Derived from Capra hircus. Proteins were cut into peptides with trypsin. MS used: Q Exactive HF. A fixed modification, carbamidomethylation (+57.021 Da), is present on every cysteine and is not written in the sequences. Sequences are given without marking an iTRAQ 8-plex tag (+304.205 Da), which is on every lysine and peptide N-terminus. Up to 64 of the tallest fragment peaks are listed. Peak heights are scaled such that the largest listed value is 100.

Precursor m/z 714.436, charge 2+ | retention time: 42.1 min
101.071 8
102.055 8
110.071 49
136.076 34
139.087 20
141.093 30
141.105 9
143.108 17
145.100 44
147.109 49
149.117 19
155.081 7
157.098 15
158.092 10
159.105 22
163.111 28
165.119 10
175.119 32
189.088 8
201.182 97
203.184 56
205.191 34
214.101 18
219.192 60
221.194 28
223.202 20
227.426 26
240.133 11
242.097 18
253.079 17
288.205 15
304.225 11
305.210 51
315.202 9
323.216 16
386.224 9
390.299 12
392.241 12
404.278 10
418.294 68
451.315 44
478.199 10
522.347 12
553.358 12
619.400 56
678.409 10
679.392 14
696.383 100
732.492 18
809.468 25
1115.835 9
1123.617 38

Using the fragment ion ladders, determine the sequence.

Neutral precursor mass: 1426.857 Da, from m/z 714.436 at charge 2+.

Start at 19.018 (water plus a proton) and follow the y series from the C-terminus:
y1 451.315: +432.297 = K(+304.21)
y2 522.347: +71.032 = A
y3 619.400: +97.053 = P
y4 732.492: +113.092 = L/I
From the final y ion to the whole peptide (MH+): 695.37 = an unresolved gap

Series: b; read from: N-terminus; start: a proton (1.007):
b1 418.294: +417.287 = L/I with the terminal +304.21
b3 696.383: +278.089 = a gap that may be D + Y, or F + M, or M + M(+15.99) (this step gives no order)
b4 809.468: +113.085 = L/I
Subtract the last b ion from the whole peptide (MH+, less water): 600.39 = an unresolved gap

From these steps alone: L[278.089 Da]LPAK. Leu and Ile weigh the same, so both are written L.

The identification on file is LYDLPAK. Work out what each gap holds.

278.089 Da is YD, whose residues add up to 278.090.
The whole peptide comes to 1426.865 Da, against 1426.857 measured.

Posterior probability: 0.95
What each peak is: 451.315: y1 | 522.347: y2 | 619.400: y3 | 732.492: y4 | 418.294: b1 | 696.383: b3 | 809.468: b4 | 390.299: a1 | 553.358: a2 | 136.076: Y immonium | 305.210: tag ion